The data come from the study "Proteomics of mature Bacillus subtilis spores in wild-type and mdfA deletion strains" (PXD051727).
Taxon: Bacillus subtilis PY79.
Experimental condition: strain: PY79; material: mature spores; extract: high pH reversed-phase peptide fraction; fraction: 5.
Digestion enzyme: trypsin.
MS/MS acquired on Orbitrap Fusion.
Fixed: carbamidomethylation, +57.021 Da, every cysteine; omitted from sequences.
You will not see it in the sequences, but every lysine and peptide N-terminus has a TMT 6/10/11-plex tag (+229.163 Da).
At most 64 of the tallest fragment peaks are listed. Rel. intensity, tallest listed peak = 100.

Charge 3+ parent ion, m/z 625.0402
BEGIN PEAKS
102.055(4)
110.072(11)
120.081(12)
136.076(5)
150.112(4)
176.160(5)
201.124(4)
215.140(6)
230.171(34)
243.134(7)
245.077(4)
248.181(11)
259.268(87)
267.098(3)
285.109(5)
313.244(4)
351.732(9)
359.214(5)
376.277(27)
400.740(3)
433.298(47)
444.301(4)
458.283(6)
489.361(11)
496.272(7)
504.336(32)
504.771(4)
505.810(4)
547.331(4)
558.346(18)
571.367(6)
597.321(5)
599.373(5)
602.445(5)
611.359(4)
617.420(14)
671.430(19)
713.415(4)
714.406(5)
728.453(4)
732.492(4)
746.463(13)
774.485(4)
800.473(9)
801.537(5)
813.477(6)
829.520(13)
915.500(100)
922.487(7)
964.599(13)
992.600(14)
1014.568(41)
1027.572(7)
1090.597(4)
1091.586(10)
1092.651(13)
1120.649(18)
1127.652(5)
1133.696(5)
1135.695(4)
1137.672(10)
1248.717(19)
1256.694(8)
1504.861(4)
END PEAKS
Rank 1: TLNLEDVIELAGK - very strong
Chemical formula: C78[13C]8H147N17[15N]2O26
Error: +0.7 ppm
Organism: Bacillus subtilis
Precursor neutral mass: 1872.099 Da
Residues whose order the peaks leave open: T1-L2
Ion assignments: [(102.055, "imm. E"), (215.140, "LE-CO internal"), (230.171, "whole tag"), (243.134, "LE internal"), (245.077, "ED internal"), (376.277, "y1"), (433.298, "y2"), (444.301, "b2"), (504.336, "y3"), (558.346, "b3"), (617.420, "y4"), (671.430, "b4"), (728.453, "y5-H2O"), (746.463, "y5"), (800.473, "b5"), (915.500, "b6"), (1014.568, "b7"), (1127.652, "b8"), (1256.694, "b9")]